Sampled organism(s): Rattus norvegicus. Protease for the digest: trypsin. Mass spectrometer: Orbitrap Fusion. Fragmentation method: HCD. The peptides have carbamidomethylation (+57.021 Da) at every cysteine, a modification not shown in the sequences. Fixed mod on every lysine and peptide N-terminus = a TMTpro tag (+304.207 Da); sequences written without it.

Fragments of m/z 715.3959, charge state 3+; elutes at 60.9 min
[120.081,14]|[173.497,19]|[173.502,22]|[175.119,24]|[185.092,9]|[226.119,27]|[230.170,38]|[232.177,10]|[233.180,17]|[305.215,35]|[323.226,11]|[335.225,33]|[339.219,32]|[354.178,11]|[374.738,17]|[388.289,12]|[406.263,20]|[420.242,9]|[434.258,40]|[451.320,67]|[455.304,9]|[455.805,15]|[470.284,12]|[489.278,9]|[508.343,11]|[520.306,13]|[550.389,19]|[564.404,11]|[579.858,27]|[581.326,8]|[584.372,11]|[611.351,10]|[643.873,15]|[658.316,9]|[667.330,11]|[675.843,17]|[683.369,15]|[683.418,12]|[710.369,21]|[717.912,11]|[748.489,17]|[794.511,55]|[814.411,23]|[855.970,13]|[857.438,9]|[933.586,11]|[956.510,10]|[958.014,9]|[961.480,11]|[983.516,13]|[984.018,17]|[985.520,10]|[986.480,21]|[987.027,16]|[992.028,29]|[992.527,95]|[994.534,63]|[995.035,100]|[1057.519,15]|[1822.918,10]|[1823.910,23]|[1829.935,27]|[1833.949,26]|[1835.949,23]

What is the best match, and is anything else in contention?
EFEFEAHRPFVK (0.99)

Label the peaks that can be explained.
- 451.320: y1 +K
- 550.389: y2 +V
- 794.511: y4 +PF
- 579.858: y7^2 +AHR
- 717.912: y9^2 +FE
- 855.970: y11^2 +FE
- 434.258: b1 +E
- 581.326: b2 +F
- 710.369: b3 +E
- 857.438: b4 +F
- 986.480: b5 +E
- 1057.519: b6 +A
- 675.843: b8^2 +HR
- 933.586: y5-NH3
- 667.330: b8-NH3^2
- 406.263: a1
- 120.081: Imm-F
- 305.215: whole tag